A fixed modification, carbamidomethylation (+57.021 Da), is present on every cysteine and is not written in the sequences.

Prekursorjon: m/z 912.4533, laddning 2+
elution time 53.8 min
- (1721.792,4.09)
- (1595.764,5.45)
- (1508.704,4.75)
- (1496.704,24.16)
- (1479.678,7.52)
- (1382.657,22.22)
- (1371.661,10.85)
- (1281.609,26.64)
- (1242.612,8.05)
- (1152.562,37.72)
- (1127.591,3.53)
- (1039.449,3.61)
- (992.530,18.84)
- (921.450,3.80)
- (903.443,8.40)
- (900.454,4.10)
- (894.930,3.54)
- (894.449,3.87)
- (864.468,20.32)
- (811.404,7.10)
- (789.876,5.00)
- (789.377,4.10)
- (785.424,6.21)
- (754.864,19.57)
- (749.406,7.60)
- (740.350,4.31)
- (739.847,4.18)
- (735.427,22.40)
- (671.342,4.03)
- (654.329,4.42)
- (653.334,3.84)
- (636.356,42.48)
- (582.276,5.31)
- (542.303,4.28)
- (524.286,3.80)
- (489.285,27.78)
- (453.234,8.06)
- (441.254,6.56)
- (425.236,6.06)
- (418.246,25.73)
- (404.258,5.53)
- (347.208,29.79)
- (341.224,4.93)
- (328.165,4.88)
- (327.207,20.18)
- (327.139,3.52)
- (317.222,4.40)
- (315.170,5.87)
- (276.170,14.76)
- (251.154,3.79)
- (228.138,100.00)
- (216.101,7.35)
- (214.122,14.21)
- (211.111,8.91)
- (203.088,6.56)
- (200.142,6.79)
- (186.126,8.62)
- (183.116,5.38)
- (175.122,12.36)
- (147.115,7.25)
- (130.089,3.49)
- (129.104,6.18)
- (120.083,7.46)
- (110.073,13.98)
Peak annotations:
147.115 y1 +K
317.222 y3 +GL
404.258 y4 +S
785.424 y7 +FSF
900.454 y8 +D
1127.591 y10 +NL
1242.612 y11 +D
1371.661 y12 +E
1508.704 y13 +H
754.864 y13^2
811.404 y14^2 +L
203.088 b2 +AM
453.234 b4 +LH
582.276 b5 +E
1039.449 b9
129.104 y1-H2O
130.089 y1-NH3
425.236 a4
903.443 precursor-H2O^2
110.073 H immonium
120.083 F immonium
Best candidate: AMLHEDNLDFSFSGLK
Assignment confidence: 0.99
Formula: C81H122N20O26S
Precursor mass error: +19.8 ppm
Matched intensity: 20%
Bonds covered: 10 of 15
Protein's organism: Brochothrix thermosphacta
Residues whose order the peaks leave open: A1-M2, N7-L8, F10-F12, G14-L15
Probable co-eluting peptide: INVNTECQEVFAAATR/2 at m/z 911.95, with y1 175.122, b2 228.138, y2 276.170, b3 327.207, y3 347.208, y4 418.246, b4 441.254, y5 489.285, b5 542.303, y6 636.356, b6 671.342, y7 735.427, y8 864.468, y9 992.530, y10 1152.562, y11 1281.609, y12 1382.657, y13 1496.704, y14 1595.764

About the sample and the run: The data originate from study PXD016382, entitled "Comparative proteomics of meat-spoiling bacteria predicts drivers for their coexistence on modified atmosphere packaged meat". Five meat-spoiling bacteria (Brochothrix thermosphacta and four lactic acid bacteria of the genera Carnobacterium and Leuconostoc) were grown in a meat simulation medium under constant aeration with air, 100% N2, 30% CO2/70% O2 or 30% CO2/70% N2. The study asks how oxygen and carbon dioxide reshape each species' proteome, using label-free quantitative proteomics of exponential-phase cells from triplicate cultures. Sample conditions: material: bacterial cells; medium: meat simulation medium; time: exponential growth phase. Proteolysis was carried out with trypsin. Spectra from Q Exactive HF-X, fragmentation method HCD.